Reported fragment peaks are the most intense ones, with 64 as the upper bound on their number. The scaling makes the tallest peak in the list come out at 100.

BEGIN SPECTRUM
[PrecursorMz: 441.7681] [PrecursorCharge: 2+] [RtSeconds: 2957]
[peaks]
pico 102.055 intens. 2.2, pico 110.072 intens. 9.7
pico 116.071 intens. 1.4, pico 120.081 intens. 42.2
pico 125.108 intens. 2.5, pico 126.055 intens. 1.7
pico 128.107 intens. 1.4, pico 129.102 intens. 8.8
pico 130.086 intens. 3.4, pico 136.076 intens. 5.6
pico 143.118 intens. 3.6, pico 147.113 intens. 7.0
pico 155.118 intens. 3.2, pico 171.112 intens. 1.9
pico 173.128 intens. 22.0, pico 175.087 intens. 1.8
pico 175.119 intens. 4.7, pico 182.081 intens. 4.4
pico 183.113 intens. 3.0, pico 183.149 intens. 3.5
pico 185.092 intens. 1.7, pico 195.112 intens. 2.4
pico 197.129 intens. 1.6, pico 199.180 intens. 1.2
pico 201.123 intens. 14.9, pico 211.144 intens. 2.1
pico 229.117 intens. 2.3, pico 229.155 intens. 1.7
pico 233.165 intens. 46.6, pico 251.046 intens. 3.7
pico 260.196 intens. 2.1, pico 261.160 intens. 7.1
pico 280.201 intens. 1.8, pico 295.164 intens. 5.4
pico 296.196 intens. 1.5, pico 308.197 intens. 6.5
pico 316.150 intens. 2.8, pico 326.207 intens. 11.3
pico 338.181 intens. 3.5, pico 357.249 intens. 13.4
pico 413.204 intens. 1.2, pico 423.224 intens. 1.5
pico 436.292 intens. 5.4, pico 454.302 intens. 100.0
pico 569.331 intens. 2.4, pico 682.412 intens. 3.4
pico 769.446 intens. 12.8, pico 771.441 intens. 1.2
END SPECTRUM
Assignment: LSLDPPIK
Estimated confidence: 99%
PTMs: none | Formula: C41H71N9O12 | Matched intensity: 56% | Source protein: FACT complex subunit Ssrp1 (Ssrp, Q05344) | Observed mass: 881.522 Da | Specificity: one end was not made by the enzyme | Order taken from the database: none
Marked peaks: {"129.102": "y1-H2O+", "130.086": "y1-NH3+", "147.113": "y1+", "173.128": "a2+", "183.113": "b2-H2O+", "183.149": "internal-PI-CO", "195.112": "internal-PP", "201.123": "b2+", "211.144": "internal-PI", "229.117": "internal-LD", "260.196": "y2+", "296.196": "b3-H2O+", "308.197": "internal-PPI", "316.150": "internal-SLD", "357.249": "y3+", "413.204": "internal-SLDP", "423.224": "internal-LDPP", "436.292": "y4-H2O+", "454.302": "y4+", "569.331": "y5+", "682.412": "y6+", "769.446": "y7+"}

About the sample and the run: Sample species: Drosophila melanogaster. The peptides result from digestion with trypsin. Note that the data were acquired on Q Exactive with HCD fragmentation.